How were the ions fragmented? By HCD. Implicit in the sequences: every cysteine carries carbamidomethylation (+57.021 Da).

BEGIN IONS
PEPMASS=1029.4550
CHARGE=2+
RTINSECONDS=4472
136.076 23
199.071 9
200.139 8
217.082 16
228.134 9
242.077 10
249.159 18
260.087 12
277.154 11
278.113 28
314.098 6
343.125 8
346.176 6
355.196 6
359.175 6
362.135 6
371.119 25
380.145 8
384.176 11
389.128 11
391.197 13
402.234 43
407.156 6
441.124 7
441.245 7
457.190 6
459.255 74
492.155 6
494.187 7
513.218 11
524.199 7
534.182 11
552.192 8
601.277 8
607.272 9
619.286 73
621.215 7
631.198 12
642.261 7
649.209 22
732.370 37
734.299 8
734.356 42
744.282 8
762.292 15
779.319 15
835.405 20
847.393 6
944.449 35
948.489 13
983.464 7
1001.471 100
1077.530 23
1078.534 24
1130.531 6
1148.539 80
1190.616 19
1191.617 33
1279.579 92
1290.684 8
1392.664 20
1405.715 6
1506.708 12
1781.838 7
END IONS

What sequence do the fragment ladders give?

The 2+ precursor ion, m/z 1029.4550, has neutral mass 2056.895 Da.

Beginning at water plus a proton (19.018), read the y ions from the C-terminus:
y 402.234: +383.216 = a gap, left open
y 459.255: +57.021 = G
y 619.286: +160.031 = C(+57.02)
y 732.370: +113.084 = L/I
y 847.393: +115.023 = D
y 944.449: +97.056 = P
y 1001.471: +57.022 = G
y 1148.539: +147.068 = F
y 1279.579: +131.040 = M
y 1392.664: +113.085 = L/I
y 1506.708: +114.044 = N
Remaining mass between the last y ion and MH+: 551.19 = a gap, left open

From a start of one proton (1.007), the b ions read from the N-terminal end:
b 260.087: +259.080 = possibly C(+57.02) + V, or M + Q (order not shown)
b 389.128: +129.041 = E
b 552.192: +163.064 = Y
b 779.319: +227.127 = possibly A + R, or L/I + N, or Q + V (order not shown)

Reading, N- to C-terminus: [259.080]EYNLMFGPDLCG[383.216] (unresolved stretches are given as masses). Each L may be isoleucine.

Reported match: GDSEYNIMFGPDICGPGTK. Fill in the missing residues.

GDS accounts for the 259.080 gap (calc. 259.080).
PGTK accounts for the 383.216 gap (calc. 383.217).
Whole peptide: calculated 2056.887 Da, measured 2056.895.

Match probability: 99%
Peaks accounted for: 136.076 (immonium Y); 199.071 (internal SE-H2O); 200.139 (internal NI-CO); 217.082 (internal SE); 228.134 (internal NI); 242.077 (b3-H2O); 260.087 (b3); 278.113 (internal YN); 359.175 (internal NIM); 362.135 (internal SEY-H2O); 371.119 (b4-H2O); 380.145 (internal SEY); 389.128 (b4); 391.197 (internal YNI); 402.234 (y4); 407.156 (internal EYN); 441.245 (y5-H2O); 459.255 (y5); 494.187 (internal SEYN); 524.199 (a5); 534.182 (b5-H2O); 552.192 (b5); 601.277 (y6-H2O); 619.286 (y6); 649.209 (b6-NH3); 732.370 (y7); 762.292 (b7-NH3); 779.319 (b7); 847.393 (y8); 944.449 (y9); 983.464 (y10-H2O); 1001.471 (y10); 1130.531 (y11-H2O); 1148.539 (y11); 1279.579 (y12); 1392.664 (y13); 1506.708 (y14)